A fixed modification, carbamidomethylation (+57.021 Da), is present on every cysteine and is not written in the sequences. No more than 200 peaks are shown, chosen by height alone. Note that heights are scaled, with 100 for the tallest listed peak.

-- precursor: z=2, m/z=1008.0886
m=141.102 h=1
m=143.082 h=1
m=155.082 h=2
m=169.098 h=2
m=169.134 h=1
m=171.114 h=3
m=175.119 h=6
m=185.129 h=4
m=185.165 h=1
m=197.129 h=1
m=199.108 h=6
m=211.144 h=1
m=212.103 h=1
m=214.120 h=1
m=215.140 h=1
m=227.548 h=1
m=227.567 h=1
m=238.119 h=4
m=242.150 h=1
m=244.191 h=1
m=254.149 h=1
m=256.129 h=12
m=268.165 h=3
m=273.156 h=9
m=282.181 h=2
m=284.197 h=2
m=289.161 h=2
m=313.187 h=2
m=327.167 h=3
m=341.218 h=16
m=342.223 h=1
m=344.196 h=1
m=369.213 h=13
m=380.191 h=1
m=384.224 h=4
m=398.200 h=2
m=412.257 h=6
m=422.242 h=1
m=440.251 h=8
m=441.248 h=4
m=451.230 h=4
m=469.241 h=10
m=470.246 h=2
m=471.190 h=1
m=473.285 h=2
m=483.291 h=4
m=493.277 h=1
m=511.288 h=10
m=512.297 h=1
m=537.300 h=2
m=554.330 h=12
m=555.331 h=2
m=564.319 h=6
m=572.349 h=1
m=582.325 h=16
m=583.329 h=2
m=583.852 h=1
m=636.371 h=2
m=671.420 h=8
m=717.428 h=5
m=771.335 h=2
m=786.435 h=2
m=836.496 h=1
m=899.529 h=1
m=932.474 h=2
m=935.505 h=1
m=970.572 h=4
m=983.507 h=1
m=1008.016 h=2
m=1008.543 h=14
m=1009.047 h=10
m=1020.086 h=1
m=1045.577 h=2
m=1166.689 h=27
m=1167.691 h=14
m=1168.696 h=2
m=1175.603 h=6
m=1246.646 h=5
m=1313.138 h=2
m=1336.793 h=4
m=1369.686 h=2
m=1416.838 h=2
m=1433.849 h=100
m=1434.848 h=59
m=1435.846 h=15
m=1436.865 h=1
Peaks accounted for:
175.119: y1 +R
289.161: y2 +N
473.285: y4 +AL
572.349: y5 +V
671.420: y6 +V
899.529: y8 +LD
970.572: y9 +A
1166.689: y11 +PV
583.852: y11++
1336.793: y13 +GL
1433.849: y14 +P
717.428: y14++
143.082: b2 +AA
214.120: b3 +A
469.241: b6 +PTG
582.325: b7 +I
1416.838: y14-NH3
451.230: b6-H2O
564.319: b7-H2O
441.248: a6
554.330: a7
141.102: internal-AP-CO
155.082: internal-PG
169.098: internal-AP
169.134: internal-PV-CO
171.114: internal-GI
185.129: internal-AL
197.129: internal-PV
199.108: internal-PT
211.144: internal-IP
238.119: internal-PTG-H2O
256.129: internal-PTG
268.165: internal-GIP
284.197: internal-VAL
327.167: internal-APTG
369.213: internal-PTGI
470.246: b6 M+1
555.331: a7 M+1
583.329: b7 M+1
1167.691: y11 M+1
1168.696: y11 M+2
1434.848: y14 M+1
1435.846: y14 M+2
Candidate peptides:
* AAAPTGIPGLPVALDVVALNR [99%]
Modified residues: none
Theoretical neutral mass: 2014.1575 Da
Error: +2.5 ppm
Explained intensity: 73%
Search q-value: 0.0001
Protein: PIG-L family deacetylase (MXAN_6192, Q1CZ50)
Location: 381-401
Species: Myxococcus xanthus
Residues the ladder does not order: P4-G6, G9-L10, P11-V12, L14-D15, A18-L19

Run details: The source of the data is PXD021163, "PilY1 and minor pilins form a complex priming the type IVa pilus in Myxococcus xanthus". The sample was prepared from Myxococcus xanthus DK 1622. Conditions of this sample: strain: DK1622 derivative. Cleaved with trypsin. The spectra were recorded on Q Exactive.